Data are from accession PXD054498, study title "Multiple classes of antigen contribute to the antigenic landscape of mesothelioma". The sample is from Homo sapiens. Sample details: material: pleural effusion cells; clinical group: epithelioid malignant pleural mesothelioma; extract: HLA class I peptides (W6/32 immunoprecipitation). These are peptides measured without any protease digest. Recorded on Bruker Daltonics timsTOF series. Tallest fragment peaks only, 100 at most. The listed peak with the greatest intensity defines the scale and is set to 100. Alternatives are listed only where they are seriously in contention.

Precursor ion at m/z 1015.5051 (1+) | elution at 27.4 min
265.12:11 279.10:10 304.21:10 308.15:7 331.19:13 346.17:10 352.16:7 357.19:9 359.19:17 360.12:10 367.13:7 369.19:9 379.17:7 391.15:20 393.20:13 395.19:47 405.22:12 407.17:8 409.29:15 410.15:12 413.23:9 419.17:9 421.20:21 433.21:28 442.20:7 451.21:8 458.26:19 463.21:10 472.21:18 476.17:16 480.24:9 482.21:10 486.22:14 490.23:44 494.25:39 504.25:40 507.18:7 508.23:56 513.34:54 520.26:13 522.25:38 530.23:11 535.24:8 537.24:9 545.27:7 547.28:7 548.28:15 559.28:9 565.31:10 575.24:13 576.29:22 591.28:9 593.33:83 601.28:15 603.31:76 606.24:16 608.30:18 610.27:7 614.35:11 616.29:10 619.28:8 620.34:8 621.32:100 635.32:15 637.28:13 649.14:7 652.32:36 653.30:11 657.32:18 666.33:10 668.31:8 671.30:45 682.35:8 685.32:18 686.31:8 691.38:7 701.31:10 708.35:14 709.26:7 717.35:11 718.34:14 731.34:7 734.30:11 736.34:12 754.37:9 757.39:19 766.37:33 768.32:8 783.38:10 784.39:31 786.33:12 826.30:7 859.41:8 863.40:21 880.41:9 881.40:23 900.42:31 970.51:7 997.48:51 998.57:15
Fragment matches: 621.32 -> b6+, 593.33 -> a6+, 603.31 -> b6-H2O+, 508.23 -> b5+, 997.48 -> precursor-H2O+, 395.19 -> y3+, 490.23 -> b5-H2O+, 652.32 -> y6+, 766.37 -> b7-H2O+, 421.20 -> int. SGIY, 359.19 -> int. TSGI, 736.34 -> y7-NH3+, 880.41 -> b8-H2O+, 480.24 -> a5+, 451.21 -> b4+
Leading candidate: VYTSGIYNV
Posterior probability: 99%
Close rivals: none
Modifications: none
Chemical formula: C47H70N10O15
Theoretical neutral mass: 1014.5022 Da
Intensity explained: 34%
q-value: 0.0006
Protein: Tensin-3 (TNS3, Q68CZ2)
Protein positions: 210-218
Protein's organism: Homo sapiens
Neutral mass: 1014.498 Da
Order not shown by the fragments: V1-T3, Y7-V9